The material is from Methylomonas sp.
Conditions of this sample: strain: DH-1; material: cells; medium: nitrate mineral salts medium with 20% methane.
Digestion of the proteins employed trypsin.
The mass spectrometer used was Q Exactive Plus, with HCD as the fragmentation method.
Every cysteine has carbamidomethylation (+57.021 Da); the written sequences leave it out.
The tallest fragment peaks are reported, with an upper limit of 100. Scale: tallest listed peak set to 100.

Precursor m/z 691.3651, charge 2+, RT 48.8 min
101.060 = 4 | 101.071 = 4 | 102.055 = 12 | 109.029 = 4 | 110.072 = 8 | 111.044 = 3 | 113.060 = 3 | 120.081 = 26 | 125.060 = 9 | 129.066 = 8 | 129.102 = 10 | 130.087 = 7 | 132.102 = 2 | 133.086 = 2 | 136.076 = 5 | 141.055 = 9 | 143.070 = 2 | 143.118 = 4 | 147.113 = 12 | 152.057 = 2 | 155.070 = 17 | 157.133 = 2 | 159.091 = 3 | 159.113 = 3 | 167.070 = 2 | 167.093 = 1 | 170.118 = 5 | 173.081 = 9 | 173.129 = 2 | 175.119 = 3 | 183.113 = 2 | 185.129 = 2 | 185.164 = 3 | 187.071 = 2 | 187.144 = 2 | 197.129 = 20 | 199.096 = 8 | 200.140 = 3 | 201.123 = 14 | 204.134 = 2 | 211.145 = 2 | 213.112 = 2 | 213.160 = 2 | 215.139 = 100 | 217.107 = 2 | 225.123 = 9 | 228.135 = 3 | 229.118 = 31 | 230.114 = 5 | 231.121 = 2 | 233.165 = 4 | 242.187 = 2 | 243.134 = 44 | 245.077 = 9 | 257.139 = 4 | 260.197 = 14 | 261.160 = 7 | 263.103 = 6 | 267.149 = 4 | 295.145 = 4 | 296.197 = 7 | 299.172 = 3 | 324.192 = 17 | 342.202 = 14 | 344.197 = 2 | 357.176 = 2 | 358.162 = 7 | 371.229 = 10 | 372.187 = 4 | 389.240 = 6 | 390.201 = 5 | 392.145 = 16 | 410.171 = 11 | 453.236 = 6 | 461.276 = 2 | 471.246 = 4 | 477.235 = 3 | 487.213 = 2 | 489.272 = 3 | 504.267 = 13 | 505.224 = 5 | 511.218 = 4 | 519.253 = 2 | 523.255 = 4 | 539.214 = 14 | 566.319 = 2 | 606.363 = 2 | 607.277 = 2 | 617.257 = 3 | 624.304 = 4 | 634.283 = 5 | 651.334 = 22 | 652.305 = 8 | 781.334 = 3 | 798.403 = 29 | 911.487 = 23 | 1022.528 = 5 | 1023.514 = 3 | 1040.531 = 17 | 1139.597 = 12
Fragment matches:
- 147.113: y1 +K
- 260.197: y2 +I
- 389.240: y3 +E
- 504.267: y4 +D
- 651.334: y5 +F
- 798.403: y6 +F
- 911.487: y7 +L
- 1040.531: y8 +E
- 1139.597: y9 +V
- 243.134: b2 +EI
- 342.202: b3 +V
- 471.246: b4 +E
- 129.102: y1-H2O
- 130.087: y1-NH3
- 242.187: y2-H2O
- 371.229: y3-H2O
- 1022.528: y8-H2O
- 225.123: b2-H2O
- 324.192: b3-H2O
- 453.236: b4-H2O
- 566.319: b5-H2O
- 102.055: a1
- 215.139: a2
- 185.164: internal IV-CO
- 201.123: internal VE-CO
- 213.160: internal IV
- 229.118: internal VE
- 233.165: internal LF-CO
- 245.077: internal DE
- 261.160: internal LF
- 263.103: internal FD
- 267.149: internal FF-CO
- 295.145: internal FF
- 358.162: internal DEI
- 390.201: internal ELF
- 392.145: internal FDE
- 410.171: internal FFD
- 489.272: internal VELF
- 523.255: internal LFFD
- 539.214: internal FFDE
- 120.081: Imm-F
Suggested sequence: EIVELFFDEIK
Chance of being right: 99%
Other contenders: none found
Chemical formula: C66H100N12O20; Calculated mass: 1380.7177 Da; Share of listed intensity explained: 70%; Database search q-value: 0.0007; Observed mass: 1380.716 Da; Residues whose order the peaks leave open: E1-I2